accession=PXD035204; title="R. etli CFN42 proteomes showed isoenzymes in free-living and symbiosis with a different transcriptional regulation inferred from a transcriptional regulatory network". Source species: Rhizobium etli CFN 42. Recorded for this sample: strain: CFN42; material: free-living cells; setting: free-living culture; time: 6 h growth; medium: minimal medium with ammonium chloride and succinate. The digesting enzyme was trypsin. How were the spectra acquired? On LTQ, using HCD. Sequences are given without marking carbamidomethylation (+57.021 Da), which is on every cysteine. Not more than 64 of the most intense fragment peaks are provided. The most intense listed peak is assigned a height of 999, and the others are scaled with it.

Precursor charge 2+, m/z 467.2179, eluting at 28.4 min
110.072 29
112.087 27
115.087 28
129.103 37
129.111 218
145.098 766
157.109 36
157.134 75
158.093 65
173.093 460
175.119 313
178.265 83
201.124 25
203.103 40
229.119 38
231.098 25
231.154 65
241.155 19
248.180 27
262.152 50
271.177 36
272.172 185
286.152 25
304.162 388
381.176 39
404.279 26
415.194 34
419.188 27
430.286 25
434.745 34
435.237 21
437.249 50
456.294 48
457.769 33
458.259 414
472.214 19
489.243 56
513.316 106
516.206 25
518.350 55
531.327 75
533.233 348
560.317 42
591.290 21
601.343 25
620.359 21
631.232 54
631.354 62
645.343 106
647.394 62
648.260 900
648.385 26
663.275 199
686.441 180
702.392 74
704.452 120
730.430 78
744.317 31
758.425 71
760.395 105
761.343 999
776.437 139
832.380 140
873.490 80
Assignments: 175.119 [y1], 304.162 [y2], 419.188 [y3], 533.233 [y4], 648.260 [y5], 761.343 [y6], 381.176 [y6 2+], 832.380 [y7], 173.093 [b2], 157.109 [y1-H2O], 158.093 [y1-NH3], 286.152 [y2-H2O], 516.206 [y4-NH3], 631.232 [y5-NH3], 744.317 [y6-NH3], 145.098 [a2], 201.124 [int ID-CO], 229.119 [int ID], 112.087 [Imm-R-NH3]
Putative peptide: TAIDNDER
Reliability: 99%
Mods: none; Elemental formula: C36H60N12O17; Theoretical neutral mass: 932.4199 Da; Mass error: +1.4 ppm; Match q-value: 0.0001; Source protein: Probable 4-hydroxyphenylacetate 3-monooxygenase small chain protein (RHE_CH02268, Q2K7Y8); Organism: Rhizobium etli; Precursor neutral mass: 932.421 Da